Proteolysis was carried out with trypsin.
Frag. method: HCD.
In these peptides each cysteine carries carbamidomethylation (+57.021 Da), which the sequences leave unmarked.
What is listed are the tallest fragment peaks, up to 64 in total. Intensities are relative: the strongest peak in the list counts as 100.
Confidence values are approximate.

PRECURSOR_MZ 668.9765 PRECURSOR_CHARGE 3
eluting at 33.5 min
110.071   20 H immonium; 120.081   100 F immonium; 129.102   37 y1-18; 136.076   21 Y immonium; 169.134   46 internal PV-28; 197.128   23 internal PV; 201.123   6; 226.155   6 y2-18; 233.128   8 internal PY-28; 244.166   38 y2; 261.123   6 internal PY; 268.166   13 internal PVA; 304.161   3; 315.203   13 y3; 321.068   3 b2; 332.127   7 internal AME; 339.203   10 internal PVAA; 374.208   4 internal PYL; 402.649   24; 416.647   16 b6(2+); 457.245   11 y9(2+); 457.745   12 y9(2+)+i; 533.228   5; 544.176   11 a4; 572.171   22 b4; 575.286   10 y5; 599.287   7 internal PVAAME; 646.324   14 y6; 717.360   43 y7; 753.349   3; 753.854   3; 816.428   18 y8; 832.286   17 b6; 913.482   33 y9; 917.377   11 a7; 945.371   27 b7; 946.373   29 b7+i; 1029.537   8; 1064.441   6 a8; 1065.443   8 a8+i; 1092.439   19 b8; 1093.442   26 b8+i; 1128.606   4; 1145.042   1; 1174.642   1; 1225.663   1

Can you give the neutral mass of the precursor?
The calculation (m/z − 1.00728) × 3 returns 2003.908 Da.

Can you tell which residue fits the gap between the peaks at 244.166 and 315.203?
Measured gap 71.037 versus residue mass 71.037: a match to alanine (A).

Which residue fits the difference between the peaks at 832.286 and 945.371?
The gap comes to 113.085. The residue that fits is leucine or isoleucine (L/I), residue mass 113.084.

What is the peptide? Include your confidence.
1. CCNHPYLFPVAAMEAPK (0.99)

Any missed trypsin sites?
It has none.

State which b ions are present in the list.
b2, b4, b6, b7 and b8.